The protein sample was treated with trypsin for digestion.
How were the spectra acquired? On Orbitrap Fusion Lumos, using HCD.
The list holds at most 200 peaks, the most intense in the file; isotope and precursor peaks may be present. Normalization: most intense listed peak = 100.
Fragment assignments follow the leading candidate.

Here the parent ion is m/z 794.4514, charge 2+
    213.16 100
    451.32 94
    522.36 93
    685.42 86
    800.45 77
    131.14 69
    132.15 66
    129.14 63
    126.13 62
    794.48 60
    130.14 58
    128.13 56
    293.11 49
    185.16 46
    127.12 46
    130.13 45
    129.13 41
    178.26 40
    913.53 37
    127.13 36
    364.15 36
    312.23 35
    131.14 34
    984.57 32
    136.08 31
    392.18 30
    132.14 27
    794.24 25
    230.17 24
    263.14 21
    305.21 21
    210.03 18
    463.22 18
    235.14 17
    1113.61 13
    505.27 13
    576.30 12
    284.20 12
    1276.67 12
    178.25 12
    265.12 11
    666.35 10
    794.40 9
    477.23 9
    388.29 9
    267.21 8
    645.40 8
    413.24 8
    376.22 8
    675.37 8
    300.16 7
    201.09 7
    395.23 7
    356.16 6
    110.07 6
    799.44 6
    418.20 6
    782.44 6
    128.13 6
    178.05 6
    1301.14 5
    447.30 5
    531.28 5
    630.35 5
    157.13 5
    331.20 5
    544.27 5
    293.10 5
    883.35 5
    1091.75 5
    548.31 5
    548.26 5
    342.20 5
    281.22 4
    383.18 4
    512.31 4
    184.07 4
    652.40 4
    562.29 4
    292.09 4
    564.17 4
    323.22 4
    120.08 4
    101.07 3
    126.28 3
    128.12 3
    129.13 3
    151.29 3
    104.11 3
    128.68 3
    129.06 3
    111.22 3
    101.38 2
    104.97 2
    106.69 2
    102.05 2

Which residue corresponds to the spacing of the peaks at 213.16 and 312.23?
Observed difference: 99.07. Matching residue: valine (V). Residue mass: 99.07.

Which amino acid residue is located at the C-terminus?
The residue is lysine (K).

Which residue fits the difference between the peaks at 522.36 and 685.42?
Gap 163.06: tyrosine (Y), residue mass 163.06.

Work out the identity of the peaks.
y1 at 451.32, y2 at 522.36, y3 at 685.42, y4 at 800.45, y5 at 913.53, y6 at 984.57, y7 at 1113.61, y8 at 1276.67, b2 at 213.16, b3 at 312.23, b6 at 675.37, y4-H2O at 782.44, y7-H2O(2+) at 548.31, a2 at 185.16, internal EA at 201.09, internal VY-CO at 235.14, internal VY at 263.14, internal YE-CO at 265.12, internal YE at 293.11, internal ALD at 300.16, internal YEA at 364.15, internal LVY at 376.22, internal VYE at 392.18, internal VYEA at 463.22, internal YEAL at 477.23, internal LVYE at 505.27, E immonium at 102.05, Y immonium at 136.08, tag ion at 305.21, reporter ion at 126.13, reporter ion at 127.12, reporter ion at 127.13, reporter ion at 128.12, reporter ion at 128.13, reporter ion at 128.13, reporter ion at 129.13, reporter ion at 129.13, reporter ion at 129.14, reporter ion at 130.13, reporter ion at 130.14, reporter ion at 131.14, reporter ion at 131.14, reporter ion at 132.14, reporter ion at 132.15

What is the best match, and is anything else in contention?
VLVYEALDYAK[+304.2071]
Reliability: very high

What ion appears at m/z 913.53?
It is y5 at m/z 913.53: the last 5 residues (LDYAK), charge 1+.

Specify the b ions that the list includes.
b2, b3 and b6.

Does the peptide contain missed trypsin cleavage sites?
No site was missed.